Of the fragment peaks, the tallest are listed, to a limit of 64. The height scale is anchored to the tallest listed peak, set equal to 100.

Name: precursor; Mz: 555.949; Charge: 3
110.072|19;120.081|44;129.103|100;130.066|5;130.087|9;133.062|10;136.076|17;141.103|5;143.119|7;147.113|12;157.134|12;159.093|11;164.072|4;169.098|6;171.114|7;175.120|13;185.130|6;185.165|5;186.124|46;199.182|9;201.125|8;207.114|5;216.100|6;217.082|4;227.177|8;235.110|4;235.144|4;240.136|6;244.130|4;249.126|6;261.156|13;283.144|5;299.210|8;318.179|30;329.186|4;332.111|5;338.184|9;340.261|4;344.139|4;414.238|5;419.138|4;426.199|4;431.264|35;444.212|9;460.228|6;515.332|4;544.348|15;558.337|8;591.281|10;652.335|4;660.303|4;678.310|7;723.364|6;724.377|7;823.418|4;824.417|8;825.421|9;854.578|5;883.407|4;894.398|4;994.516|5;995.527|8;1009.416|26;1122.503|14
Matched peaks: 133.062 is y1 +N | 261.156 is y2 +K | 318.179 is y3 +G | 431.264 is y4 +L | 544.348 is y5 +I | 329.186 is b3 +KEA | 444.212 is b4 +D | 591.281 is b5 +F | 678.310 is b6 +S | 1009.416 is b9 +TDD | 1122.503 is b10 +L | 244.130 is y2-NH3 | 414.238 is y4-NH3 | 240.136 is b2-H2O | 426.199 is b4-H2O | 660.303 is b6-H2O | 299.210 is int LGK | 332.111 is int TDD | 340.261 is int LIL | 120.081 is Imm-F
Sequences that fit:
#1 KEADFSTDDLILGKN | near certain
Modifications: none | Molecular formula: C72H116N18O27 | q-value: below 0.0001 | Precursor neutral mass: 1664.825 Da | Order not fixed by the main ion series: K1-A3, T7-D9

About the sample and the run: Enzymatic digestion was performed using trypsin. Fragmentation: HCD.